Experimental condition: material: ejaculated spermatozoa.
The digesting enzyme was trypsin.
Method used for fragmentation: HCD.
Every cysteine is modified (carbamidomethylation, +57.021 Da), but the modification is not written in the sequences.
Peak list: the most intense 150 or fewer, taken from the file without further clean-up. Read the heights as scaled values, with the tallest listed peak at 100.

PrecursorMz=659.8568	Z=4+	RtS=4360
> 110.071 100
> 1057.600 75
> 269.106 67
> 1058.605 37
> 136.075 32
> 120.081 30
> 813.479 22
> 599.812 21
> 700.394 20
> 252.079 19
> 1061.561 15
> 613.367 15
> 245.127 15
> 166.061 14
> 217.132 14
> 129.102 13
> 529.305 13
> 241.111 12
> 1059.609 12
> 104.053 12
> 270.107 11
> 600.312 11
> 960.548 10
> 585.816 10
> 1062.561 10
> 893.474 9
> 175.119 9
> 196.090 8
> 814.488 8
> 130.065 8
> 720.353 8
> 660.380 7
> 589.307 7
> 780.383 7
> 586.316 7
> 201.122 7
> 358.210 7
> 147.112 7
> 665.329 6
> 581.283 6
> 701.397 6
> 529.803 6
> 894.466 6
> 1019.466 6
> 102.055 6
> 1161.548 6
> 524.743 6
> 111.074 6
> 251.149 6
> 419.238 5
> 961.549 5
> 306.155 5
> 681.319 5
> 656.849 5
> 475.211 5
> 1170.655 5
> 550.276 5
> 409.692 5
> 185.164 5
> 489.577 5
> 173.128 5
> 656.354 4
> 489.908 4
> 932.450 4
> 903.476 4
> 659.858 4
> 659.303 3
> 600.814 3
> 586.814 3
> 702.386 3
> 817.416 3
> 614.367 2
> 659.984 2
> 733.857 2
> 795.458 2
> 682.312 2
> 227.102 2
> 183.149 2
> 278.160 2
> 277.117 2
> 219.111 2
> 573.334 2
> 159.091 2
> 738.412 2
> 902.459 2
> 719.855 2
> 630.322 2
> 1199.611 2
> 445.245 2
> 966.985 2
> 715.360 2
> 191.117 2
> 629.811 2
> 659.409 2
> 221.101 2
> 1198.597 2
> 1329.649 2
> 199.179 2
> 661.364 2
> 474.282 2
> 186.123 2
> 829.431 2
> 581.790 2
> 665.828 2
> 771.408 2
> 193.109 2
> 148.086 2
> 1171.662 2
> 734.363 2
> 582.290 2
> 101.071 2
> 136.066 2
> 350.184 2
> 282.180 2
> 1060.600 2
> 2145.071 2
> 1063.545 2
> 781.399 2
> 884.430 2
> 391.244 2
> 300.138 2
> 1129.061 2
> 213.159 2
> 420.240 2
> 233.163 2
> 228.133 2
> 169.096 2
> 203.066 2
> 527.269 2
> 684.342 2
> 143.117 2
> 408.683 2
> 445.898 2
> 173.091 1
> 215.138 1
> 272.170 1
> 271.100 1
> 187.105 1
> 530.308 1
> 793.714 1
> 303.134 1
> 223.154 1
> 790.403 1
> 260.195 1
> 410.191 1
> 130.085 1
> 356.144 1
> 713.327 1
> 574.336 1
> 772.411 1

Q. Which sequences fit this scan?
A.
#1 MHPMALHMVLPAHLPFLSPEVLR [almost certain, 99%]

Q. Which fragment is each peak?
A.
| m/z | ion |
|---|---|
| 102.055 | imm. E |
| 104.053 | imm. M |
| 110.071 | imm. H |
| 111.074 | imm. H 13C |
| 120.081 | imm. F |
| 169.096 | internal PA |
| 173.128 | internal LS-CO |
| 175.119 | y1 |
| 185.164 | internal VL-CO |
| 201.122 | internal LS |
| 213.159 | internal VL |
| 217.132 | internal PF-CO |
| 223.154 | internal LH-CO |
| 227.102 | internal PE |
| 241.111 | a2 |
| 245.127 | internal PF |
| 251.149 | internal LH |
| 269.106 | b2 |
| 270.107 | b2 13C |
| 282.180 | internal LPA |
| 300.138 | internal PMA |
| 306.155 | internal PAH |
| 358.210 | internal LPF |
| 409.692 | b7^2 |
| 410.191 | b7^2 13C |
| 419.238 | internal LPAH |
| 420.240 | internal LPAH 13C |
| 445.245 | internal PFLS |
| 475.211 | b8^2 |
| 489.577 | b13^3 |
| 489.908 | b13^3 13C |
| 524.743 | b9^2 |
| 527.269 | b14^3 |
| 529.305 | y9^2 |
| 529.803 | y9^2 13C |
| 530.308 | y9^2 13C2 |
| 550.276 | internal PMALH |
| 581.283 | b10^2 |
| 581.790 | b10^2 13C |
| 582.290 | b10^2 13C2 |
| 613.367 | y5 |
| 614.367 | y5 13C |
| 629.811 | b11^2 |
| 659.858 | precursor^4 |
| 665.329 | b12^2 |
| 665.828 | b12^2 13C |
| 681.319 | b6 |
| 700.394 | y6 |
| 701.397 | y6 13C |
| 733.857 | b13^2 |
| 734.363 | b13^2 13C |
| 738.412 | y13^2 |
| 781.399 | b14-H2O^2 |
| 790.403 | b14^2 |
| 795.458 | y7-H2O |
| 813.479 | y7 |
| 814.488 | y7 13C |
| 960.548 | y8 |
| 961.549 | y8 13C |
| 1057.600 | y9 |
| 1058.605 | y9 13C |
| 1059.609 | y9 13C2 |
| 1161.548 | b10 |
| 1329.649 | b12 |

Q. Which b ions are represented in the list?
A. b2, b6, b7, b8, b9, b10, b11, b12, b13 and b14.

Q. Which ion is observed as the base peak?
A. The m/z 110.071 peak is imm. H, meaning the immonium ion of histidine.